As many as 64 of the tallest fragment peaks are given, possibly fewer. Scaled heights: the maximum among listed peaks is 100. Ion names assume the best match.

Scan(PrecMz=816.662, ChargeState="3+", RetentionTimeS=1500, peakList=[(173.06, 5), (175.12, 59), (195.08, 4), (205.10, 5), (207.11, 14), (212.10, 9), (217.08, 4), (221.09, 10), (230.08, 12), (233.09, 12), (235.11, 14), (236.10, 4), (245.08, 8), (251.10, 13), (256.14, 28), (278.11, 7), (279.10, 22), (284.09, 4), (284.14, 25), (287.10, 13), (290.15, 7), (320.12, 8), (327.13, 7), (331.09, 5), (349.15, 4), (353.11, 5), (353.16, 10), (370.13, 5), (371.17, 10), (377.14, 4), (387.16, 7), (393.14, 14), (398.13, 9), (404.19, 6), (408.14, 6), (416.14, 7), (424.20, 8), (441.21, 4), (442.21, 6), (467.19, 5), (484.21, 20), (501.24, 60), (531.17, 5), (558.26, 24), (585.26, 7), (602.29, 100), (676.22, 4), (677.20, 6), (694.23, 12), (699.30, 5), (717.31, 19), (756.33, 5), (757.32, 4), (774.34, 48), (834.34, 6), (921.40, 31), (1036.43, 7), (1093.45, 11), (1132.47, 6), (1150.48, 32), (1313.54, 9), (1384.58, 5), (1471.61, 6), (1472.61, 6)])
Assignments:
m/z 175.12: y1
m/z 290.15: y2
m/z 404.19: y3
m/z 501.24: y4
m/z 602.29: y5
m/z 717.31: y6
m/z 774.34: y7
m/z 921.40: y8
m/z 1036.43: y9
m/z 1093.45: y10
m/z 1150.48: y11
m/z 1313.54: y12
m/z 1384.58: y13
m/z 1471.61: y14
m/z 279.10: b2
m/z 408.14: b3
m/z 694.23: b6
m/z 387.16: y3-17
m/z 484.21: y4-17
m/z 585.26: y5-17
m/z 699.30: y6-18
m/z 756.33: y7-18
m/z 1132.47: y11-18
m/z 676.22: b6-18
m/z 677.20: b6-17
m/z 251.10: a2
m/z 173.06: int(N(+0.98)G)
m/z 205.10: int(FG)
m/z 207.11: int(AY-28)
m/z 212.10: int(NP)
m/z 217.08: int(DT)
m/z 221.09: int(YG)
m/z 230.08: int(ND)
m/z 235.11: int(AY)
m/z 245.08: int(DE)
m/z 256.14: int(PW-28)
m/z 278.11: int(YGG)
m/z 284.14: int(PW)
m/z 287.10: int(N(+0.98)GN)
m/z 320.12: int(GDF)
m/z 327.13: int(PND)
m/z 349.15: int(AYGG)
m/z 353.16: int(PWS-18)
m/z 371.17: int(PWS)
m/z 377.14: int(GGDF)
m/z 393.14: int(YGGD)
m/z 416.14: int(EN(+0.98)GN)
m/z 442.21: int(PWSA)
m/z 1472.61: y14 M+1
Candidate: YDEN(+0.98)GNPWSAYGGDFGDTPNDR (80%); YDENGN(+0.98)PWSAYGGDFGDTPNDR (15%)
Positional isomers that this scan does not fully resolve.

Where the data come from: The protease used was trypsin. Fragmentation was carried out by HCD.